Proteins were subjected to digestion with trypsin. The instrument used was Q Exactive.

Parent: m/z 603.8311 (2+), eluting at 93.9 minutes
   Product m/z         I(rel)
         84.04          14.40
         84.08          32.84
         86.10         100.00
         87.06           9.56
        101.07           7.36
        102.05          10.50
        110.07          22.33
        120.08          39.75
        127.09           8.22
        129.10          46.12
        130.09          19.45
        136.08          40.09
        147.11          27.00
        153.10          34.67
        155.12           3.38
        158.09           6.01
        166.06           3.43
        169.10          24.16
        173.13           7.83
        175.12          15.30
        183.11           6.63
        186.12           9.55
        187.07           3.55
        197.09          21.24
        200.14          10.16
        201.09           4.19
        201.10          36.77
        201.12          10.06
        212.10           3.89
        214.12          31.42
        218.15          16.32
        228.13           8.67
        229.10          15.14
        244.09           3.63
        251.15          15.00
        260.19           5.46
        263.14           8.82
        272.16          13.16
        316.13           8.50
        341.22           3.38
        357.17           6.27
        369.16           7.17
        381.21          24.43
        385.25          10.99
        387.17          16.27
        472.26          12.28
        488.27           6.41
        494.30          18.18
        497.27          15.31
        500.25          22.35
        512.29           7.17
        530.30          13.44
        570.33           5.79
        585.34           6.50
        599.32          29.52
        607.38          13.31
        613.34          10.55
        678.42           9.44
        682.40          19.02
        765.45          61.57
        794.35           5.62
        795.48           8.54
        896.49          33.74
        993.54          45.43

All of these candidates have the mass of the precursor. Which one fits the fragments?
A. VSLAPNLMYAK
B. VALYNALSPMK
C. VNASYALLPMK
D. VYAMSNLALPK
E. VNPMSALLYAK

E

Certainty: 99%
Matched peaks: 86.10 is imm. L/I | 765.45 is y7 | 129.10 is y1-H2O | 993.54 is y9 | 136.08 is imm. Y | 201.10 is internal-PM-CO | 896.49 is y8 | 84.08 is imm. K-NH3 | 214.12 is b2 | 147.11 is y1 | 381.21 is y3 | 500.25 is internal-PMSAL | 197.09 is b2-NH3 | 130.09 is y1-NH3 | 494.30 is y4 | 218.15 is y2 | 387.17 is internal-PMSA | 497.27 is y9++ | 229.10 is internal-PM | 607.38 is y5 | 272.16 is internal-SAL | 385.25 is internal-SALL | 613.34 is internal-PMSALL | 200.14 is y2-H2O | 201.12 is y2-NH3 | 87.06 is imm. N | 186.12 is a2 | 678.42 is y6 | 316.13 is internal-PMS | 488.27 is y9-H2O++ | 212.10 is internal-NP